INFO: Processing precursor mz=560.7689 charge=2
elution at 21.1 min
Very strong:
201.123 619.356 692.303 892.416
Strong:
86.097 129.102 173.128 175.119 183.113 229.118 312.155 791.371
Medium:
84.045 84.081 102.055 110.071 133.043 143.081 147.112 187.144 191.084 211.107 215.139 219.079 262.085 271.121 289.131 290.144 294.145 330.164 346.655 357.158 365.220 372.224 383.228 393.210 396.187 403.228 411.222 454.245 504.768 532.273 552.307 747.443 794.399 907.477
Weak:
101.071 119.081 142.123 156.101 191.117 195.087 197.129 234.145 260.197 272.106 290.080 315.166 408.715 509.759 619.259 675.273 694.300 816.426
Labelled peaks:
y1 175.119
y2 290.144
y3 403.228
y4 532.273
y5 692.303
y5²⁺ 346.655
y6 791.371
y6²⁺ 396.187
y7 892.416
b2 229.118
b3 330.164
y5-NH3 675.273
b2-H2O 211.107
b3-H2O 312.155
b4-H2O 411.222
a1 102.055
a2 201.123
internal C[Carbamidomethyl]E-CO 262.085
internal C[Carbamidomethyl]E 290.080
immonium E-H2O 84.045
immonium L/I 86.097
immonium C(cam) 133.043
Leading candidate: EVTVC[Carbamidomethyl]EIDR, probability 0.99
Molecular formula: C45H77N13O18S | Theoretical neutral mass: 1119.5230 Da | Precursor mass error: +0.2 ppm | Matched intensity: 55% | Bond coverage: 7 of 8 | Protein: SUEL-type lectin domain-containing protein (NEZAVI_LOCUS4999, A0A9P0EDJ1) | Stretches of unproven order: E1-V2

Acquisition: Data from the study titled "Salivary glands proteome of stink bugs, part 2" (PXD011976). The sample under study is from Nezara viridula. Sample conditions: material: salivary glands; sex and stage: mature female; extract: soluble protein extract, trypsin digest. Digest: trypsin. The peptides were measured on Q Exactive Plus.